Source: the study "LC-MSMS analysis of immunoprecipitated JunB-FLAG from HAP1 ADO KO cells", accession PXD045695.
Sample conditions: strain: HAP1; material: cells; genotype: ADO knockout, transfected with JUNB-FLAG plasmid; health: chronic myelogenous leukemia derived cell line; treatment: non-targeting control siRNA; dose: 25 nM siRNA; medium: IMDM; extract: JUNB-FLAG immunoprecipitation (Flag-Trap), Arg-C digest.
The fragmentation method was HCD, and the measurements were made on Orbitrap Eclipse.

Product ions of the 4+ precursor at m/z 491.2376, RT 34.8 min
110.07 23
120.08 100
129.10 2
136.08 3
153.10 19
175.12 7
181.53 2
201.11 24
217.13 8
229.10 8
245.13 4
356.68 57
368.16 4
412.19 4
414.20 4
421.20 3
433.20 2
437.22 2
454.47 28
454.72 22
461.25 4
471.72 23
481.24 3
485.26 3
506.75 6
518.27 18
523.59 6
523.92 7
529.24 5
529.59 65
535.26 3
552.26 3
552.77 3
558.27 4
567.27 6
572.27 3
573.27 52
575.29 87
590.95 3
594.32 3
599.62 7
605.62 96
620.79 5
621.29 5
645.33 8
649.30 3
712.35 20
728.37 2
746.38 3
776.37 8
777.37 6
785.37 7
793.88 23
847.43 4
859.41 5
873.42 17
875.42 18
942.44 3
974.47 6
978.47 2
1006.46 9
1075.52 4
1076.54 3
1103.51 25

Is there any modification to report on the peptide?
The answer is no.

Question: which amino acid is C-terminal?
R = arginine.

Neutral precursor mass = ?
With 1.00728 as the proton mass, (m/z − 1.00728) × 4 = 1960.921 Da.

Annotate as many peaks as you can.
  110.07 imm. H
  120.08 imm. F
  136.08 imm. Y
  175.12 y1
  201.11 int. PM-CO
  217.13 a2
  229.10 int. PM
  245.13 b2
  356.68 y7(2+)
  368.16 int. TEH
  412.19 y8-H2O(2+)
  421.20 y8(2+)
  454.47 y16(4+)
  454.72 y16(4+)+i
  461.25 y4
  471.72 y9(2+)
  518.27 y5
  529.24 y10(2+)
  529.59 y14(3+)
  558.27 y6-NH3
  573.27 y15(3+)
  575.29 y6
  605.62 y16(3+)
  645.33 int. PRYID
  712.35 y7
  746.38 int. PRYIDT
  785.37 y14-NH3(2+)
  793.88 y14(2+)
  859.41 y15(2+)
  942.44 y9

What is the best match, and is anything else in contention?
FPMPRYIDTEHGGSQAR
Confidence: 0.99